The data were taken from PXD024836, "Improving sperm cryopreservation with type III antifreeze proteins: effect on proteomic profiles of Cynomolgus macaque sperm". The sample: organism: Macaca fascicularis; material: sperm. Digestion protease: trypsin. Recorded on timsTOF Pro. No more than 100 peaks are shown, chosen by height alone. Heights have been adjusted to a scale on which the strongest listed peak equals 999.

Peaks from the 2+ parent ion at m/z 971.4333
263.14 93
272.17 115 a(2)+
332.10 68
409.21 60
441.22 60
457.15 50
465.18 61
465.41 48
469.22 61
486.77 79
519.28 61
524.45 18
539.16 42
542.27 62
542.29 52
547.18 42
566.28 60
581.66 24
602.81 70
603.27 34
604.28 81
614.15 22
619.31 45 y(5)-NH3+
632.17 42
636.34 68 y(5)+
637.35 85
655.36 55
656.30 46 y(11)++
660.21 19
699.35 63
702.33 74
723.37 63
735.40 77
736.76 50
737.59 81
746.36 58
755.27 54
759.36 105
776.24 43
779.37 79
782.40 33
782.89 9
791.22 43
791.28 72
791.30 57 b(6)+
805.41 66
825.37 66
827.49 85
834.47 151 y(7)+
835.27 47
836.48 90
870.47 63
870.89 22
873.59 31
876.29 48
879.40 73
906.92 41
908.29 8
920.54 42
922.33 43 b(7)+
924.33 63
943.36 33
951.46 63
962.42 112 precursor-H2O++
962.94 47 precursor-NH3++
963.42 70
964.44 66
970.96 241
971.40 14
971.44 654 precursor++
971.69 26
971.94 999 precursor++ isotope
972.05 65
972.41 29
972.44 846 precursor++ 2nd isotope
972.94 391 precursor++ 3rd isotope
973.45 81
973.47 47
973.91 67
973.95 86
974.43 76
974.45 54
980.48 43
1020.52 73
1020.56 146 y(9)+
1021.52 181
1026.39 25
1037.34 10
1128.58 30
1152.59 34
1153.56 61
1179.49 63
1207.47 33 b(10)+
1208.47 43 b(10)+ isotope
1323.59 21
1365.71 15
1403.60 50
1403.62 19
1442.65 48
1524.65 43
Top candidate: WLSDEC(cam)MN(deam)AVVNFLSR
Certainty: toss-up, 50%
Alternative assignments: anything else (toss-up, 50%)